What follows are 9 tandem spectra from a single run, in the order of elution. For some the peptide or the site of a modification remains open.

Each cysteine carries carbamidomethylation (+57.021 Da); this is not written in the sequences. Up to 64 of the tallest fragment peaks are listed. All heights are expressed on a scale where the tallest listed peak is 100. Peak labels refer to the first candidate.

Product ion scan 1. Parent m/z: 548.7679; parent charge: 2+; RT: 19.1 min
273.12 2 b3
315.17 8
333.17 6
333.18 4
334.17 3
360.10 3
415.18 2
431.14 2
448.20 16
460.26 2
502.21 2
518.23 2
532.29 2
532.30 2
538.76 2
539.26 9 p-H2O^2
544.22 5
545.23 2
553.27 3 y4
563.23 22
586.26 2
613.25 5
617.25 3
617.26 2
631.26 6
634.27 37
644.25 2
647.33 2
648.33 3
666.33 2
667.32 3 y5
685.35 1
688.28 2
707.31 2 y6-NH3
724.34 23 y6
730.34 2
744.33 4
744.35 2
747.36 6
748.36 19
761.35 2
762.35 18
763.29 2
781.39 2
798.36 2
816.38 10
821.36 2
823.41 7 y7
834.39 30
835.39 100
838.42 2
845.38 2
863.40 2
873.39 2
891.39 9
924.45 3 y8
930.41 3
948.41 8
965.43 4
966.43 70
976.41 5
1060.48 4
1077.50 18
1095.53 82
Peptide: GNTVGNYTNR picked at isotope +1 (favoured)
Measured neutral mass: 1095.521 Da (M+1 peak)

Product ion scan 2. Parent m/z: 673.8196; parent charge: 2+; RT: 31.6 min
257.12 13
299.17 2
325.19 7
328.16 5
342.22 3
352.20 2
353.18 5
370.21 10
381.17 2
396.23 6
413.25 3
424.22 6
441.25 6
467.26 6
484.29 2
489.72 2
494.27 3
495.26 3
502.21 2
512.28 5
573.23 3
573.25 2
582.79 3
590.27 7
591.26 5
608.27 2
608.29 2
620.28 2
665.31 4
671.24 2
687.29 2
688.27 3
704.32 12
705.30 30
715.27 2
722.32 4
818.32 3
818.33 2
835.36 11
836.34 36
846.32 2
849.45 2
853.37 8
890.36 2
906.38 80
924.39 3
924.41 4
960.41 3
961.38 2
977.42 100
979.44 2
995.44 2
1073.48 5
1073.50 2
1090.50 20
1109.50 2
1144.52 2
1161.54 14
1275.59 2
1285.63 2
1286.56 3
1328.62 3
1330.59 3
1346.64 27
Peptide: no confident match
Measured neutral mass: 1345.625 Da

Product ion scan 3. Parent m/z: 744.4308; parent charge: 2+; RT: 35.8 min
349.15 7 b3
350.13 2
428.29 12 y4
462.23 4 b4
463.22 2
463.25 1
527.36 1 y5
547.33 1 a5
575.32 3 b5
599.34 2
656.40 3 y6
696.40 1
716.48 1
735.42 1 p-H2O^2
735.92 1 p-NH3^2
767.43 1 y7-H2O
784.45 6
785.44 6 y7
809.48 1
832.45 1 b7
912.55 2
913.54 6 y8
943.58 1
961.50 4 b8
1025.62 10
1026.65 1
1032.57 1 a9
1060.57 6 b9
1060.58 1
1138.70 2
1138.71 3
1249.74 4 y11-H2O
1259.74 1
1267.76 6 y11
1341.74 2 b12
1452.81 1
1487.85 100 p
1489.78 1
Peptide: GYQIIKQ[+0.9840]EVPLAK (uncertain); GYQ[+0.9840]IIKQEVPLAK (outside chance)
Measured neutral mass: 1486.847 Da

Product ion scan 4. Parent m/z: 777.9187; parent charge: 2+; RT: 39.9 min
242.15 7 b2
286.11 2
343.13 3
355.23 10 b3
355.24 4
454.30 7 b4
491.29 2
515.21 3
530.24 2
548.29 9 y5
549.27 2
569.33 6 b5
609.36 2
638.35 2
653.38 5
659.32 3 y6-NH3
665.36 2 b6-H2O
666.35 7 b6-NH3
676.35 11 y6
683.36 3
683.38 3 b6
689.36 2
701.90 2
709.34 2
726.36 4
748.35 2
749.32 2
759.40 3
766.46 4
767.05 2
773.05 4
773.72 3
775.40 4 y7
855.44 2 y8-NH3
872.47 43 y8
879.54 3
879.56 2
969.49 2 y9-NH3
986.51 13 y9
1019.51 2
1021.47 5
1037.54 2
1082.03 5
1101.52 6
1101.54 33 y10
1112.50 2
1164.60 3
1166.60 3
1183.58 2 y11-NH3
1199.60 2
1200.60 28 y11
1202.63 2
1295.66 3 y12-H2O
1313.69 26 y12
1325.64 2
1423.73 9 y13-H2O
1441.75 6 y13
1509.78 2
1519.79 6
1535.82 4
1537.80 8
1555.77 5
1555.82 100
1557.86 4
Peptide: LQIVDNPVQNGMVK (secure)
Chemical formula: C67H115N19O21S; Theoretical neutral mass: 1553.8236 Da; Intensity explained: 51%; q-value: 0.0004; Measured neutral mass: 1553.823 Da

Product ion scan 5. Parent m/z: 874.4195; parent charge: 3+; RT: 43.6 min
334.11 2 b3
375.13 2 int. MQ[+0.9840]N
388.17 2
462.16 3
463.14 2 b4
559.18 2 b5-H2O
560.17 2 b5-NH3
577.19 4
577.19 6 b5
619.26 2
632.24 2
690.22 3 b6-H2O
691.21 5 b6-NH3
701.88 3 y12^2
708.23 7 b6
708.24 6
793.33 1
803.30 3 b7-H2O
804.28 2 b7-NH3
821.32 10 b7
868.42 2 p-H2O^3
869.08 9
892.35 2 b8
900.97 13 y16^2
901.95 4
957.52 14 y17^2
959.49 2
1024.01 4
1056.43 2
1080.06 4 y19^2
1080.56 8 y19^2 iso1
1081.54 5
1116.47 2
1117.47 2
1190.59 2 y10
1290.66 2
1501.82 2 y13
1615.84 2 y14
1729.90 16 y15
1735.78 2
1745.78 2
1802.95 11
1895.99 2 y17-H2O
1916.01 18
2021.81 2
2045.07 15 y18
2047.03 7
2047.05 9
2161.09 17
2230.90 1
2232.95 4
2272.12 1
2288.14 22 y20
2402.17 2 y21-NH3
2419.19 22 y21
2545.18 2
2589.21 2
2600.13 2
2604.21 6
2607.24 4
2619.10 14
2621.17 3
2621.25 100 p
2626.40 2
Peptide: SDMQ[+0.9840]NMIANNVIVENRNPQGFTK (favoured); SDMQN[+0.9840]MIANNVIVENRNPQGFTK (outside chance)
Protein: RHS repeat-associated core domain-containing protein (D1632_15395, A0A3M7L9P9); Measured neutral mass: 2620.237 Da

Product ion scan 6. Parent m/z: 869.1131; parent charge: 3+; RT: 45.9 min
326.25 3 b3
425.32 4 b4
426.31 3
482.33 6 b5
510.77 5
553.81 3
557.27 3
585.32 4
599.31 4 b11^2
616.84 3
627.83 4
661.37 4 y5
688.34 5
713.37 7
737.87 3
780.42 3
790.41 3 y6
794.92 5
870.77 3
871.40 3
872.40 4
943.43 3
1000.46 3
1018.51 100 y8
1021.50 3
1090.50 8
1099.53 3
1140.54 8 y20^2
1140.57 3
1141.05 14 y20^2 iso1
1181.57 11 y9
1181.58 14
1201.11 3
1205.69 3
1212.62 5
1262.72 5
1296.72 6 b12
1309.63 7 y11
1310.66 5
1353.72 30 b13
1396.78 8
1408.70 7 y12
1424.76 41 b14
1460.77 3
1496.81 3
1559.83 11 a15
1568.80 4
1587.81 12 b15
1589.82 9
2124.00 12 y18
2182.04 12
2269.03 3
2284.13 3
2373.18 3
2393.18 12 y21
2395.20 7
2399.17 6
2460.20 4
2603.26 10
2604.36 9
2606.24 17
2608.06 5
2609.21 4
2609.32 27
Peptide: VIIVGPNKQ[+0.9840]SCVGAYPMECLQIK (uncertain); VIIVGPN[+0.9840]KQSCVGAYPMECLQIK (uncertain)
Measured neutral mass: 2604.317 Da

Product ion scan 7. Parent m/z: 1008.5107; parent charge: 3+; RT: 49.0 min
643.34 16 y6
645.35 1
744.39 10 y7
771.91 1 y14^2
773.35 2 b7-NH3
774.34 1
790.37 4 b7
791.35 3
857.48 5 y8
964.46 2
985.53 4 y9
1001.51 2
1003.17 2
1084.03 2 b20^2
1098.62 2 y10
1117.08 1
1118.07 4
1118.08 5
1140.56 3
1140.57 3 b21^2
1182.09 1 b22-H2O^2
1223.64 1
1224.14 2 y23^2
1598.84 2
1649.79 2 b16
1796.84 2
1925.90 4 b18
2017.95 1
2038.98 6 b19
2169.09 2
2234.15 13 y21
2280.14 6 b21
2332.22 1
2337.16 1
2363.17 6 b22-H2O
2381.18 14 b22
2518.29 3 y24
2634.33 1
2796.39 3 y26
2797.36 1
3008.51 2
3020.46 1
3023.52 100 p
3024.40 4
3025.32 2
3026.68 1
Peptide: INYDANVPTDHLAGPAFQ[+0.9840]IQITPPSTNK (uncertain); INYDAN[+0.9840]VPTDHLAGPAFQIQITPPSTNK (outside chance); IN[+0.9840]YDANVPTDHLAGPAFQIQITPPSTNK (outside chance)
Measured neutral mass: 3022.510 Da

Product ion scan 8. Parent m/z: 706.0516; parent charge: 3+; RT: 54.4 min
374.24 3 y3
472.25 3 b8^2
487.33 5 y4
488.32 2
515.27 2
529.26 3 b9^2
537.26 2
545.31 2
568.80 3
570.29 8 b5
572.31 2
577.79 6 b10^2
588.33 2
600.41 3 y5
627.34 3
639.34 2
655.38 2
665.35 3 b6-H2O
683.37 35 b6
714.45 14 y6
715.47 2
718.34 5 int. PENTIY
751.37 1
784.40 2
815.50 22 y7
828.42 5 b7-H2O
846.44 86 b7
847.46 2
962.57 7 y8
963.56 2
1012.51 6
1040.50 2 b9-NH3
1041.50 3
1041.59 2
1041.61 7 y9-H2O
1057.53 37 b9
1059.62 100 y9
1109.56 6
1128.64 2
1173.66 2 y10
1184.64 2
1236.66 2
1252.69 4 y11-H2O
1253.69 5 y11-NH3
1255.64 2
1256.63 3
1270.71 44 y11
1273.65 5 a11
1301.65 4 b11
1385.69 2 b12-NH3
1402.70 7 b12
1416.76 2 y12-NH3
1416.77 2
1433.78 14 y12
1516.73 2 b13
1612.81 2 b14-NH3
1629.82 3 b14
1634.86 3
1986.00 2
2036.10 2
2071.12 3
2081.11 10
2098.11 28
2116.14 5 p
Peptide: KPENTIYPNPFTNILNIK (secure)
Chemical formula: C98H154N24O28; Theoretical neutral mass: 2115.1364 Da; Intensity explained: 81%; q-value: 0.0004; Protein: T9SS C-terminal target domain-containing protein (D1632_04240, A0A3M7LG79); Measured neutral mass: 2115.133 Da

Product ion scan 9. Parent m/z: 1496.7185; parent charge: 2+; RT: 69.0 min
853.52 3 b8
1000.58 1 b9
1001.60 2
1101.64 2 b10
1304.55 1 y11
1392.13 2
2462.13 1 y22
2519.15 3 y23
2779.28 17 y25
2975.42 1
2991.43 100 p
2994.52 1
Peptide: LVPYGPLLFTPAMMGVNYGQACFEGMK picked at isotope +1 (probable)
Chemical formula: C137H207N31O36S4; Theoretical neutral mass: 2990.4203 Da; Intensity explained: 96%; Measured neutral mass: 2991.422 Da (M+1 peak)

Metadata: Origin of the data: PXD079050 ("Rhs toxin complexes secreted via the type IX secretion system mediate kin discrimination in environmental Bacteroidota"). Species sampled: Chryseobacterium nematophagum. Recorded for this sample: material: culture supernatant (secreted proteins); genotype: wild type; time: overnight culture; extract: TCA precipitation. Enzyme used for proteolysis: trypsin. Analysis was carried out on timsTOF HT.